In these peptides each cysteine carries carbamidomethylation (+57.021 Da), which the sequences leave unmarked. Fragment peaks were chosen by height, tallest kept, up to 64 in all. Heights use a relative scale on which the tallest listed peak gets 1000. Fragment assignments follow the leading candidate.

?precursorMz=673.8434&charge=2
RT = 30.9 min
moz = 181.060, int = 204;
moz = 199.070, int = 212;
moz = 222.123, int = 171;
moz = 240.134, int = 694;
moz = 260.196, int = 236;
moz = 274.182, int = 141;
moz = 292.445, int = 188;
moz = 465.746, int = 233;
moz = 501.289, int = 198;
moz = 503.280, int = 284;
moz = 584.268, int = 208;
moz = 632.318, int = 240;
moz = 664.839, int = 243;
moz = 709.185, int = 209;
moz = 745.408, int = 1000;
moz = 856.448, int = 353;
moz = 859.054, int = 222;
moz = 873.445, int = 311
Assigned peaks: 199.070 is b2-H2O+, 260.196 is y2+, 501.289 is y8++, 503.280 is y4+, 584.268 is b5-H2O+, 632.318 is y5+, 664.839 is precursor-H2O++, 745.408 is y6+, 856.448 is y7-NH3+
Call: ESEKQLEENIK [confident]
Mods: none; Molecular formula: C56H95N15O23; Source protein: Leucine-rich repeat-containing protein DDB_G0290503 isoform X1 (LOC106569441, A0ABM3CUI0); Organism: Salmo salar

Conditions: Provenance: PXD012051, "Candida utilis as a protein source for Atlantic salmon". The sample was obtained from Salmo salar. Recorded for this sample: material: blood plasma. The digestion used trypsin. The measurements were made on Q Exactive.